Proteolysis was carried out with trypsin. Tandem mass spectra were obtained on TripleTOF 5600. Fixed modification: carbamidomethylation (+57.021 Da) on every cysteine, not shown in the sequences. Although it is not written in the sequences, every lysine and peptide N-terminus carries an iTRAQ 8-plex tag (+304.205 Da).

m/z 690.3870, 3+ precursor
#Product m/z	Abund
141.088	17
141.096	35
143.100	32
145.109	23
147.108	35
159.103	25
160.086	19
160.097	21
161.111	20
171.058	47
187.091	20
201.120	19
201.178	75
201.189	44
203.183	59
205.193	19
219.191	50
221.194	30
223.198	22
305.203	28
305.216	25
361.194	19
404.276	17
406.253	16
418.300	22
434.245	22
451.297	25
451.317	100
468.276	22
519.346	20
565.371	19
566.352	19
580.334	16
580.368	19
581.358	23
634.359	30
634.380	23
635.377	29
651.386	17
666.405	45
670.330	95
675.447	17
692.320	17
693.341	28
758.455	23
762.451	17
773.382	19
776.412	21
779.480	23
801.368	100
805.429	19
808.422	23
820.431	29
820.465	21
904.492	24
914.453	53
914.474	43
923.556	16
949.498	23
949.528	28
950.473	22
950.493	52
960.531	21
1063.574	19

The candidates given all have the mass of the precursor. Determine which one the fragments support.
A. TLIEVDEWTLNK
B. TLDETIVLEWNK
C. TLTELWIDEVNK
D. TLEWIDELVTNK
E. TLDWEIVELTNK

Choose E, TLDWEIVELTNK. Matched b and y ions per candidate: 5 for A, 5 for B, 4 for C, 5 for D and 9 for E.

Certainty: 99%
What each peak is:
- 451.317: y(1)
- 565.371: y(2)
- 666.405: y(3)
- 779.480: y(4)
- 406.253: b(1)
- 519.346: b(2)
- 634.380: b(3)
- 820.465: b(4)
- 949.498: b(5)
- 762.451: y(4)-NH3
- 305.216: whole tag